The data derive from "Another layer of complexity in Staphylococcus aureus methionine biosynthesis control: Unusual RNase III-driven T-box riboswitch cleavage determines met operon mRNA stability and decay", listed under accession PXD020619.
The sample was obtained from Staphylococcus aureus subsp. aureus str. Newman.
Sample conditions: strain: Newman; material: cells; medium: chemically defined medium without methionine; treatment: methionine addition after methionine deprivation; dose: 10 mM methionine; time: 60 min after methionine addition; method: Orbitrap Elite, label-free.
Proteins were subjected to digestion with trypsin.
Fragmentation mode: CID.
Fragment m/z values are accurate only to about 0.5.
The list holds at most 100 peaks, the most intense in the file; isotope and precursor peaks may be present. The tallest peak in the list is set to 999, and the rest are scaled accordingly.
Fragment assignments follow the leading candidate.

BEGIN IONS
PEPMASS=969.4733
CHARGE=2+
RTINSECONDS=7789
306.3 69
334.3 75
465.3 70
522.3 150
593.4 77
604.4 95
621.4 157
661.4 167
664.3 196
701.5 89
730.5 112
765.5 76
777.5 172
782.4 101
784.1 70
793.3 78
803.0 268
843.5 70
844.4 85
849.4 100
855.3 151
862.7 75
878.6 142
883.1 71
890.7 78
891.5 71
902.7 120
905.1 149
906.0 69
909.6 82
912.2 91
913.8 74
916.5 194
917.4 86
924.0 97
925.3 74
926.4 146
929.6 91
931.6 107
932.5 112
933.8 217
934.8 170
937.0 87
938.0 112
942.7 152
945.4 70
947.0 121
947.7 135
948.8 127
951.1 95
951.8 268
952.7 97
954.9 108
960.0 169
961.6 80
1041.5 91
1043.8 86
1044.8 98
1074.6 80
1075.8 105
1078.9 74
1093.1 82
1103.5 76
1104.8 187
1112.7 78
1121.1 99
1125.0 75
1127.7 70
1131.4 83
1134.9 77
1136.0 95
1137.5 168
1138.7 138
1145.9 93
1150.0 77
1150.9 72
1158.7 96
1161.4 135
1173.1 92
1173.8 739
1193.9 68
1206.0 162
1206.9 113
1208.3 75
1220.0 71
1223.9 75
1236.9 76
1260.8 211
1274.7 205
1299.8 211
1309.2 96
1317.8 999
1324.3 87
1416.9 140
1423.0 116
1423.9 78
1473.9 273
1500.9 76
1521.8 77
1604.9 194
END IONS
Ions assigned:
664.3: y5
777.5: y6
890.7: y7
961.6: y8
1173.8: y10
1260.8: y11
1317.8: y12
1416.9: y13
1473.9: y14
1604.9: y15
803.0: y15++
334.3: b2
465.3: b3
522.3: b4
621.4: b5
765.5: b7
862.7: b8
1274.7: b12
844.4: b8-H2O
306.3: a2
593.4: a5
Shortlist:
1) (+57.02)-YLMGVGSPDALIEC(+57.02)SIR (favoured)
Observed mass: 1936.932 Da